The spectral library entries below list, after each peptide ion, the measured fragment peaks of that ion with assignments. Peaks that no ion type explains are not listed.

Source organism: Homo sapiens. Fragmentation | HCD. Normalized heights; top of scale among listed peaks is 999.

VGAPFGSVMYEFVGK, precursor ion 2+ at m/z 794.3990
120.0816 : 230 (imm F)
129.1028 : 129 (a2)
157.0977 : 250 (b2)
204.1352 : 250 (y2)
217.1344 : 999 (int(PF-CO))
245.1299 : 351 (int(PF))
293.1156 : 57 (int(YE))
302.1516 : 341 (int(PFG))
303.2040 : 230 (y3)
450.2727 : 282 (y4)
579.3196 : 110 (y5)
680.8362 : 248 (y12++)
742.3829 : 343 (y6)
873.4100 : 411 (y7)
1116.5474 : 799 (y10)
1263.6185 : 262 (y11)
1360.6630 : 100 (y12)
Confidence: 99%

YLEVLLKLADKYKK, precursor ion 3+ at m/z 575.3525
129.1034 : 280 (y1-H2O)
136.0768 : 999 (imm Y)
147.1139 : 80 (y1)
201.1250 : 88 (int(EV-CO))
229.1200 : 112 (int(EV))
242.1882 : 55 (int(LK))
243.1359 : 77 (int(LE))
249.1617 : 959 (a2)
275.2097 : 56 (y2)
277.1568 : 261 (b2)
292.1678 : 47 (int(KY))
342.2051 : 196 (int(LEV))
406.2005 : 85 (b3)
438.2740 : 67 (y3)
455.2907 : 57 (int(LEVL))
497.3130 : 66 (y8++)
553.8550 : 67 (y9++)
566.3692 : 123 (y4)
610.3970 : 171 (y10++)
659.9313 : 230 (y11++)
681.3986 : 56 (y5)
715.4478 : 182 (y12-H2O++)
715.9474 : 207 (y12-H2O++ M+1)
724.4525 : 699 (y12++)
752.4354 : 130 (y6)
780.9954 : 283 (y13++)
865.5202 : 203 (y7)
993.6187 : 151 (y8)
1106.7050 : 91 (y9)
Confidence: 99%

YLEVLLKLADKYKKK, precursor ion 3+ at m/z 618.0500
129.1034 : 481 (y1-H2O)
136.0769 : 969 (imm Y)
147.1141 : 172 (y1)
249.1616 : 999 (a2)
277.1565 : 329 (b2)
342.2047 : 159 (int(LEV))
406.2016 : 189 (b3)
674.4476 : 223 (y11++)
694.4656 : 82 (y5)
723.9790 : 203 (y12++)
779.4919 : 213 (y13-H2O++)
788.4998 : 890 (y13++)
845.0475 : 236 (y14++)
880.5340 : 135 (y7)
993.6223 : 193 (y8)
Confidence: 99%

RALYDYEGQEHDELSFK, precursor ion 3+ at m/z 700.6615
110.0717 : 233 (imm H)
120.0812 : 307 (imm F)
129.1026 : 325 (y1-H2O)
130.0866 : 313 (y1-NH3)
136.0760 : 434 (imm Y)
147.1131 : 357 (y1)
186.0874 : 100 (int(GQ))
294.1815 : 257 (y2)
381.2138 : 201 (y3)
382.1351 : 102 (int(EHD))
438.2180 : 143 (y7++)
494.2998 : 106 (y4)
504.2925 : 102 (b4)
595.2776 : 176 (y10++)
602.2954 : 87 (b5-NH3)
619.3204 : 999 (b5)
623.3379 : 99 (y5)
681.8076 : 96 (b11++)
694.6566 : 112 (precursor-H2O+++)
694.9886 : 311 (precursor-NH3+++)
738.3716 : 216 (y6)
739.3163 : 373 (b12++)
782.3815 : 379 (b6)
789.8452 : 100 (y13-H2O++)
803.8426 : 415 (b13++)
860.3799 : 178 (b14++)
875.4252 : 297 (y7)
894.8952 : 292 (b15-H2O++)
895.3952 : 379 (b15-NH3++)
903.9008 : 99 (b15++)
904.3999 : 179 (b15++ M+1)
911.4265 : 390 (b7)
968.4531 : 213 (b8)
1004.4647 : 182 (y8)
1096.5027 : 150 (b9)
1189.5497 : 104 (y10)
1225.5514 : 261 (b10)
Confidence: 99%